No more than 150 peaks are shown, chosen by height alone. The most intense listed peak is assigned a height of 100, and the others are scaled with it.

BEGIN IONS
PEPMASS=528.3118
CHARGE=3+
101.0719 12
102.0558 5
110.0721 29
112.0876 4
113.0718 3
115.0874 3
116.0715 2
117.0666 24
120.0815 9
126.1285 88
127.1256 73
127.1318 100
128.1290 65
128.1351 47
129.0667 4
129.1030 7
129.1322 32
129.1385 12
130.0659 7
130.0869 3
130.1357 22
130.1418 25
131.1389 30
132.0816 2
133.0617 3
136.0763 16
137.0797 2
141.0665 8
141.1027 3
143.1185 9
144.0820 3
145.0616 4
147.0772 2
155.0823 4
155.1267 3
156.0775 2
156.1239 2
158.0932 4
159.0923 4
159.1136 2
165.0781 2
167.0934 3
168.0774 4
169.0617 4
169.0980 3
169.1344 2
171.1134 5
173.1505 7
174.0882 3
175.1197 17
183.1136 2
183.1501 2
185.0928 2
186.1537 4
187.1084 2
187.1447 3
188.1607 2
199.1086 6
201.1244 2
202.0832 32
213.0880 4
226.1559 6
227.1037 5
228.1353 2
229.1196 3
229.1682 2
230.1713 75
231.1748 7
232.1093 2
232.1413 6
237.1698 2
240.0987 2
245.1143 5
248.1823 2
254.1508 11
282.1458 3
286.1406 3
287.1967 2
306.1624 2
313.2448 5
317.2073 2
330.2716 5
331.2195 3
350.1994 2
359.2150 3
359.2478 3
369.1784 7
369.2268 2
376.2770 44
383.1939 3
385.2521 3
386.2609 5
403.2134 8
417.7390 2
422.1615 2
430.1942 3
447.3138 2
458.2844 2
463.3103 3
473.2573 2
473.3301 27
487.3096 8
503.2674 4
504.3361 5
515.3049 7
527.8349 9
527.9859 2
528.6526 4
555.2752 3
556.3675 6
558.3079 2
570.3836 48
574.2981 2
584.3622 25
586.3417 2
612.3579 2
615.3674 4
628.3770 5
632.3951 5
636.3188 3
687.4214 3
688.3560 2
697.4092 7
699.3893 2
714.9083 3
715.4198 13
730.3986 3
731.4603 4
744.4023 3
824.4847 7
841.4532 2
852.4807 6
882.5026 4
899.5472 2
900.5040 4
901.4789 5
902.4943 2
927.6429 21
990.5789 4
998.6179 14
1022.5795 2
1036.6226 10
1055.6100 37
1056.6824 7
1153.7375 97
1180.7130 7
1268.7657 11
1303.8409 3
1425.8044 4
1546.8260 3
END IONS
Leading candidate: [TMT6plex]-EVLGSHVQQK[TMT6plex] - 0.90
Elemental formula: C64[13C]8H121N17[15N]2O20 | Calculated mass: 1581.9244 Da | Error: -6.9 ppm | Matched intensity: 49% | Protein: Alanine--tRNA ligase (alaS, Q0K823) | Observed mass: 1581.914 Da
Peaks accounted for:
mz,ion
127.1318,reporter ion
126.1285,reporter ion
230.1713,whole tag
127.1256,reporter ion
128.1290,reporter ion
128.1351,reporter ion
376.2770,y1
129.1322,reporter ion
131.1389,reporter ion
110.0721,H immonium
130.1418,reporter ion
130.1357,reporter ion
715.4198,b5
129.1385,reporter ion
101.0719,Q immonium
487.3096,y2-NH3
231.1748,whole tag M+1
824.4847,a6
697.4092,b5-H2O
852.4807,b6
632.3951,y3
504.3361,y2
102.0558,E immonium
615.3674,y3-NH3
731.4603,y4
687.4214,a5
331.2195,a1
359.2478,y1-NH3
359.2150,b1
417.7390,b6-H2O^2+
458.2844,b2

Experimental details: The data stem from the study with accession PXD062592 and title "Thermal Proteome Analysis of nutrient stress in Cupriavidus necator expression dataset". Sample: Cupriavidus necator H16. Recorded for this sample: strain: H16; material: cells. Digestion of the proteins employed trypsin. Mass spectrometer used: Q Exactive. The software merged each recognised isotope cluster into one peak at charge 1.